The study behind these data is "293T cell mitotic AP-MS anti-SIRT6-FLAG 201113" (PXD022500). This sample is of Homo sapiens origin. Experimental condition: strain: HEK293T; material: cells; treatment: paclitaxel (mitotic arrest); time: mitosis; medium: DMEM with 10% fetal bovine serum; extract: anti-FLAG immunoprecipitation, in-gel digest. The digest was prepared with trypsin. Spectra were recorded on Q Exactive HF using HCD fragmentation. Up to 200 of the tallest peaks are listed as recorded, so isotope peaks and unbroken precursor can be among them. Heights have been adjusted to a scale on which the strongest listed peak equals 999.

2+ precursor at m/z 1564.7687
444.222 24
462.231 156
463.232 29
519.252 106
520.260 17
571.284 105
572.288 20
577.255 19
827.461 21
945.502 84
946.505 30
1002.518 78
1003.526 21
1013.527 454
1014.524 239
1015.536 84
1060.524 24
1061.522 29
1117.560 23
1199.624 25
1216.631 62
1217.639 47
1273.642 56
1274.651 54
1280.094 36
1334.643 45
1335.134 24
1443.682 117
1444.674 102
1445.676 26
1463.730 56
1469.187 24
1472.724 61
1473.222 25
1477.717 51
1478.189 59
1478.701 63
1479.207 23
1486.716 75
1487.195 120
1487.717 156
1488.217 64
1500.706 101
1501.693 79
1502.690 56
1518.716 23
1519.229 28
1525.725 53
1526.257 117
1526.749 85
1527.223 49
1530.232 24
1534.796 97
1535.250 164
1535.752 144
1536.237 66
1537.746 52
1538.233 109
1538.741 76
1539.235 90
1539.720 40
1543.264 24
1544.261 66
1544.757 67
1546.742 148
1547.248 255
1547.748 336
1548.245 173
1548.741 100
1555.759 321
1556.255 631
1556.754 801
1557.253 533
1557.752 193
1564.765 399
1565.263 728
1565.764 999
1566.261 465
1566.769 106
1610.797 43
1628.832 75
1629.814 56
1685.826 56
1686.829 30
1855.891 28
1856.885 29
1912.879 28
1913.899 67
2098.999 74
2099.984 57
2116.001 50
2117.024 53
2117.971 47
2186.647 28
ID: GELRDTILDWED[Carbamidomethyl]SLPDRDLALADEASR (very weak); or GELRDTILDWE[Carbamidomethyl]DSLPDRDLALADEASR (very weak)
Precursor neutral mass: 3127.523 Da
Peak labels, taking the likeliest candidate: y4-H2O = 444.222, y4 = 462.231, y4 isotope = 463.232, b5 = 571.284, b5 isotope = 572.288, y5 = 577.255, y9 = 945.502, y9 isotope = 946.505, b9 = 1013.527, b9 isotope = 1014.524, b9 2nd isotope = 1015.536, y10 = 1060.524, y10 isotope = 1061.522, b10 = 1199.624, y11 = 1216.631, y11 isotope = 1217.639, b26-NH3 2+ = 1469.187, b26 2+ = 1477.717, b12 = 1500.706, y26-H2O 2+ = 1527.223, parent-H2O 2+ = 1555.759, parent-H2O 2+ isotope = 1556.255, parent-H2O 2+ 2nd isotope = 1556.754, parent-H2O 2+ 3rd isotope = 1557.253, parent 2+ = 1564.765, parent 2+ isotope = 1565.263, parent 2+ 2nd isotope = 1565.764, parent 2+ 3rd isotope = 1566.261, y15-H2O = 1610.797, y15 = 1628.832, b16 = 1912.879, y18-NH3 = 2098.999, y18 = 2116.001